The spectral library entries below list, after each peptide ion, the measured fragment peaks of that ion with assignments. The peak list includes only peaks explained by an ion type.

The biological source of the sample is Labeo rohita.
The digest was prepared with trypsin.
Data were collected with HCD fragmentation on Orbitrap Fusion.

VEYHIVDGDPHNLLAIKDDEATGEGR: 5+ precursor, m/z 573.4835
(102.0539 17) <imm. E>
(110.0701 65) <imm. H>
(136.0743 26) <imm. Y>
(175.1176 27) <y1>
(200.1379 45) <internal NL-CO>
(201.1219 63) <a2>
(207.1226 22) <internal PH-CO>
(228.1326 26) <internal NL>
(229.1168 36) <b2>
(232.1385 47) <y2>
(235.1170 65) <internal PH>
(242.1847 16) <internal IK>
(288.0815 21) <internal DGD>
(301.1272 43) <internal YH>
(349.1592 16) <internal PHN>
(361.1807 18) <y3>
(412.2533 17) <internal NLLA>
(414.2106 28) <internal YHI>
(418.2007 69) <y4>
(430.1682 44) <internal EYH>
(462.2426 26) <internal PHNL>
(519.2488 60) <y5>
(529.2355 37) <b4>
(539.2408 34) <y10++>
(543.2539 22) <internal EYHI>
(575.3268 20) <internal PHNLL>
(580.2889 35) <y16+++>
(590.2857 46) <y6>
(612.6420 100) <y17+++>
(631.3022 20) <y12++>
(642.3161 31) <b5>
(646.3577 35) <internal PHNLLA>
(687.8414 29) <y13++>
(719.3288 33) <y7>
(741.3866 21) <b6>
(834.3520 36) <y8>
(918.4627 19) <y17++>
(949.3769 74) <y9>
(1028.4644 19) <b9>
(1061.9900 18) <y20++>
(1077.4716 44) <y10>
Assignment confidence: 99%